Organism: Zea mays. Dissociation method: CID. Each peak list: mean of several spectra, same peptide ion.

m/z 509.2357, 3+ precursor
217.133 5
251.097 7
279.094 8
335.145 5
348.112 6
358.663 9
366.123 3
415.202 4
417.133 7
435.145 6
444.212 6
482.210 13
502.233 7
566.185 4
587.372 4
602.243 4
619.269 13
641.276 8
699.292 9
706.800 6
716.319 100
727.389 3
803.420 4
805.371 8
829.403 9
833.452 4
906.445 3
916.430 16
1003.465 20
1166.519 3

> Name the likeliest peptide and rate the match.
IMDYSSLPHFC(+57.02)R (confidence 99%)

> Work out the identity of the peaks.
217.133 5 a2
251.097 7 int(YS)
279.094 8 int(DY)
335.145 5 y2
348.112 6 int(DYS-H2O)
358.663 9 y5²⁺
366.123 3 int(DYS)
415.202 4 y6²⁺
417.133 7 ?
435.145 6 ?
444.212 6 ?
482.210 13 y3
502.233 7 y8²⁺
566.185 4 ?
587.372 4 ?
602.243 4 y4-NH3
619.269 13 y4
641.276 8 y10²⁺
699.292 9 y5-NH3
706.800 6 y11²⁺
716.319 100 y5
727.389 3 ?
803.420 4 ?
805.371 8 ?
829.403 9 y6
833.452 4 ?
906.445 3 ?
916.430 16 y7
1003.465 20 y8
1166.519 3 y9

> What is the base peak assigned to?
Peak at m/z 716.319, assigned y5: the last 5 residues (PHFCR), charge 1+.

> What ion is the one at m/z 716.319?
m/z 716.319: y5, the last 5 residues (PHFCR), charge 1+.

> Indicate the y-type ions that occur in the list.
y2, y3, y4, y5, y6, y7, y8, y9, y10 and y11.